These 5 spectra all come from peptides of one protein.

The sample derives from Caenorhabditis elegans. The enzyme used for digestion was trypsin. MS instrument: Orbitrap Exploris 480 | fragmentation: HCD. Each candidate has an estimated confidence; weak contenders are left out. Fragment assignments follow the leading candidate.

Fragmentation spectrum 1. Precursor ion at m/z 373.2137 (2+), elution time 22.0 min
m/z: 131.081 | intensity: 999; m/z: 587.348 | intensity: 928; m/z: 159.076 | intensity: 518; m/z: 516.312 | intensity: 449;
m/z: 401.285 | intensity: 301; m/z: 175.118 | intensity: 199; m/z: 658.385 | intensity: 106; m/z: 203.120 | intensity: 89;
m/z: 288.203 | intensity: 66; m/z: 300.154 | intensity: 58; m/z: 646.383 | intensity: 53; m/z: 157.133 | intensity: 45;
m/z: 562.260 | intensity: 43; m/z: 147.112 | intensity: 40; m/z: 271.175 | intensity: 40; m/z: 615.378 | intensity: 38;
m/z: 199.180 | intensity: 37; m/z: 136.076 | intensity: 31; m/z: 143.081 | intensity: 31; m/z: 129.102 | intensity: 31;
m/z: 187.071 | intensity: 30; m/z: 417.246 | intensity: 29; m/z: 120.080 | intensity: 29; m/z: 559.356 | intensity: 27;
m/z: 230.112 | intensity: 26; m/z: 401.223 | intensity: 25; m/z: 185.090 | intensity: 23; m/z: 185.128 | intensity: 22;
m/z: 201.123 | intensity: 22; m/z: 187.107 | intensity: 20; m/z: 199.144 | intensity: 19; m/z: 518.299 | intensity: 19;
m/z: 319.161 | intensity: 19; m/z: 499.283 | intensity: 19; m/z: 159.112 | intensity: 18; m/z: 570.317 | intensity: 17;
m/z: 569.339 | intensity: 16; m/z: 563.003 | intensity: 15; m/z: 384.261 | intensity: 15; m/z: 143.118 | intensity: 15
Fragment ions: 175.118 y1; 288.203 y2; 401.285 y3; 516.312 y4; 587.348 y5; 658.385 y6; 159.076 b2; 230.112 b3; 271.175 y2-NH3; 384.261 y3-NH3; 499.283 y4-NH3; 569.339 y5-H2O; 570.317 y5-NH3; 131.081 a2; 143.081 internal AA; 187.071 internal AD; 300.154 internal ADL
Hits:
#1 SAADLIR (prob. 0.99)

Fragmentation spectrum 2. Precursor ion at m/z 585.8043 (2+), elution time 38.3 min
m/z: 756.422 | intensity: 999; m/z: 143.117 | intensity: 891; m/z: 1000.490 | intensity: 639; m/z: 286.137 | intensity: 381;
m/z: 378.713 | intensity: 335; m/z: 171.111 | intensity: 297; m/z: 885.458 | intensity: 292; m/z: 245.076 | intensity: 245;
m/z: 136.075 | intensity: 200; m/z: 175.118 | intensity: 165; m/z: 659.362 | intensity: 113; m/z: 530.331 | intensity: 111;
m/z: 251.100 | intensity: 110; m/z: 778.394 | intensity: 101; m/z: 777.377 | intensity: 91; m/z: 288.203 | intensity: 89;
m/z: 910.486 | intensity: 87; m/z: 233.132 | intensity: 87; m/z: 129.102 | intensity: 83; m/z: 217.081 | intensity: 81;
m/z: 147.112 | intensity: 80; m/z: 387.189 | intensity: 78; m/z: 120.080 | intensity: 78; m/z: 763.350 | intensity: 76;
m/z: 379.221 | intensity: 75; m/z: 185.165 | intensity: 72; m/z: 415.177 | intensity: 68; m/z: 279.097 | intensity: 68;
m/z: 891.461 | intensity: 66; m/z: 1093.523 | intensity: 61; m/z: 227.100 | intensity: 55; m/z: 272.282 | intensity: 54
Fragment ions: 175.118 y1; 288.203 y2; 530.331 y4; 659.362 y5; 756.422 y6; 378.713 y6++; 885.458 y7; 1000.490 y8; 171.111 b2; 286.137 b3; 415.177 b4; 143.117 a2; 217.081 internal DE-CO; 227.100 internal EP; 245.076 internal DE
Hits:
#1 GIDEPEEILR (prob. 0.99)

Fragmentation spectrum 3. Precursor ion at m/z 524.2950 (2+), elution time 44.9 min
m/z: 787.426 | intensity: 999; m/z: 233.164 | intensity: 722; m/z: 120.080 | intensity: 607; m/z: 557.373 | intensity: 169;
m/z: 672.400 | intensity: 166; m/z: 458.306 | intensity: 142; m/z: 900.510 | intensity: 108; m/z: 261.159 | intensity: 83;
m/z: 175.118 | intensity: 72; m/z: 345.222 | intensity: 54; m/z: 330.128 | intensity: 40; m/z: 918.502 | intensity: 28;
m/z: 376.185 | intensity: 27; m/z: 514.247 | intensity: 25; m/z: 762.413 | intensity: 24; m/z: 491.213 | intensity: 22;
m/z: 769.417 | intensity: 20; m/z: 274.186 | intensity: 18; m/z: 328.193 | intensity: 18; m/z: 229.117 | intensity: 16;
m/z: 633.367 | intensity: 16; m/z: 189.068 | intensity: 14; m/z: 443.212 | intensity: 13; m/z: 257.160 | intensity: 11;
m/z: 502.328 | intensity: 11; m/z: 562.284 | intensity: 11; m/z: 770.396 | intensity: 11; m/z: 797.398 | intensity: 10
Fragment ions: 175.118 y1; 274.186 y2; 345.222 y3; 458.306 y4; 557.373 y5; 672.400 y6; 787.426 y7; 900.510 y8; 261.159 b2; 376.185 b3; 491.213 b4; 257.160 y2-NH3; 328.193 y3-NH3; 769.417 y7-H2O; 770.396 y7-NH3; 233.164 a2; 229.117 internal ID; 330.128 internal DDV; 443.212 internal IDDV; 120.080 imm(F)
Hits:
#1 FIDDVLAVR (prob. 0.99)

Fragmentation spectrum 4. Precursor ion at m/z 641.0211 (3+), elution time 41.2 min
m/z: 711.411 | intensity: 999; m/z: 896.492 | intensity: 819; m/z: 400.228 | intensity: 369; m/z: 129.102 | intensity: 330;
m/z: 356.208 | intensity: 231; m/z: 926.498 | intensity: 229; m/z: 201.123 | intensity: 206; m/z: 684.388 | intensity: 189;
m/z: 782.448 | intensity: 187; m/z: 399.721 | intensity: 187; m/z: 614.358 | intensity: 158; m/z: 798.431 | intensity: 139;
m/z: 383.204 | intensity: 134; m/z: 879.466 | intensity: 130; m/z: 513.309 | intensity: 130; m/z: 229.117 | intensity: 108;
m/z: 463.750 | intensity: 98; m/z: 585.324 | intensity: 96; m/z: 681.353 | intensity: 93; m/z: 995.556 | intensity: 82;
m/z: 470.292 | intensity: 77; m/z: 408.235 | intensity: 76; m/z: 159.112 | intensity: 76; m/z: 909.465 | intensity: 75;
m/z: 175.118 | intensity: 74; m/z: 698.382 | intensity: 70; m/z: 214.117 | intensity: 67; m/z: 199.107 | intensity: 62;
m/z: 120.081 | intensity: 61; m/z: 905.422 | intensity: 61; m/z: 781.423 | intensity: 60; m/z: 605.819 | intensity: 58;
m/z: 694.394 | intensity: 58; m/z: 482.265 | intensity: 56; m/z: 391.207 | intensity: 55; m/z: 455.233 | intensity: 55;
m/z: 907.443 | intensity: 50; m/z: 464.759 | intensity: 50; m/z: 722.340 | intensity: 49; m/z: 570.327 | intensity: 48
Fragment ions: 175.118 y1; 400.228 y3; 513.309 y4; 614.358 y5; 711.411 y6; 356.208 y6++; 782.448 y7; 896.492 y8; 995.556 y9; 229.117 b2; 470.292 b4; 585.324 b5; 684.388 b6; 798.431 b7; 399.721 b7++; 926.498 b8; 463.750 b8++; 605.819 b11++; 383.204 y3-NH3; 879.466 y8-NH3; 391.207 b7-NH3++; 909.465 b8-NH3; 455.233 b8-NH3++; 201.123 a2; 199.107 internal PT; 214.117 internal VN
Hits:
#1 DLKIDVNQVNAPTLPQR (prob. 0.99)

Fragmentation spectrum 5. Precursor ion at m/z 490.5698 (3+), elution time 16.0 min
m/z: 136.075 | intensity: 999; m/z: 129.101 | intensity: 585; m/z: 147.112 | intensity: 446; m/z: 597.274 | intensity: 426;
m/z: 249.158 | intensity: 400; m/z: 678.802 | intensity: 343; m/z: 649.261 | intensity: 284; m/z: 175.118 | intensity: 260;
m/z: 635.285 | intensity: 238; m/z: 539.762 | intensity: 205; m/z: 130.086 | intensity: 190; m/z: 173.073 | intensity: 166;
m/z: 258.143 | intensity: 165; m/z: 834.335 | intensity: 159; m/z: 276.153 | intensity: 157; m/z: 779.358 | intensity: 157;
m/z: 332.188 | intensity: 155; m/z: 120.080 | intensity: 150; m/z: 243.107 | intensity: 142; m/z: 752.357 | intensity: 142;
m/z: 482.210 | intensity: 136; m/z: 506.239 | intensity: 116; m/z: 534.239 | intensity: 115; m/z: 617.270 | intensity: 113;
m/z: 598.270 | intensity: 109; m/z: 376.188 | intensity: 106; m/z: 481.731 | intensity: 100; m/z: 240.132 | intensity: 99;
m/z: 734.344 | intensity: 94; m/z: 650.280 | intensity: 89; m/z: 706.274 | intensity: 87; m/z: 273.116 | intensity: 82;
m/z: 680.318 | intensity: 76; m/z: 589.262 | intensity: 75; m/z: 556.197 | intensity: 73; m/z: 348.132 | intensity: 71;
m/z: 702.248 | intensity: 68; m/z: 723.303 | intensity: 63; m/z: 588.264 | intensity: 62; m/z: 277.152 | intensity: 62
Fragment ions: 147.112 y1; 276.153 y2; 779.358 y6; 539.762 y9++; 597.274 y10++; 678.802 y11++; 277.152 b2; 129.101 y1-H2O; 130.086 y1-NH3; 258.143 y2-H2O; 588.264 y10-H2O++; 589.262 b10-NH3++; 249.158 a2; 136.075 imm(Y)
Hits:
#1 LYDGNKETC(cam)IEK (prob. 0.99)

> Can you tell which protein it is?
RTP1_C1 domain-containing protein (ekl-6, Q22528).

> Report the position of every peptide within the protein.
LYDGNKETCIEK (142-153), FIDDVLAVR (179-187), DLKIDVNQVNAPTLPQR (675-691), GIDEPEEILR (835-844), SAADLIR (889-895).

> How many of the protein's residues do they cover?
They cover 55 of 964 residues (6%).